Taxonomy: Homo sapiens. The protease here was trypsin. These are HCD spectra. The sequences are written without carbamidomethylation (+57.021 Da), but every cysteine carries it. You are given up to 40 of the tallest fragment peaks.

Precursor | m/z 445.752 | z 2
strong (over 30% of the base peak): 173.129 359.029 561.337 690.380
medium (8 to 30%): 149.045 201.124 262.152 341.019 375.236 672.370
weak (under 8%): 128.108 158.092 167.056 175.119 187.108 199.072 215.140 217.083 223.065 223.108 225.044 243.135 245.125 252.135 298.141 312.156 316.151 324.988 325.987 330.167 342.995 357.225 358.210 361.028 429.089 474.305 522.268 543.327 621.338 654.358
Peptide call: SLESVLSR [confident, 99%]
PTMs: none | Explained intensity: 71% | Bonds covered: 6 of 7 | Protein match: RNA polymerase II elongation factor ELL2 (ELL2, O00472) | Location: 282-289 | Neutral mass: 889.489 Da | Residues whose order the peaks leave open: S1-L2
Assigned peaks:
y1-NH3	158.09
a2	173.13
y1	175.12
internal SV	187.11
internal ES-H2O	199.07
b2	201.12
internal LE-CO	215.14
internal ES	217.08
internal LE	243.14
y2-NH3	245.13
y2	262.15
internal ESV-H2O	298.14
b3-H2O	312.16
internal ESV	316.15
b3	330.17
y3-H2O	357.23
y3-NH3	358.21
y3	375.24
y4	474.31
y5-H2O	543.33
y5	561.34
y6-H2O	672.37
y6	690.38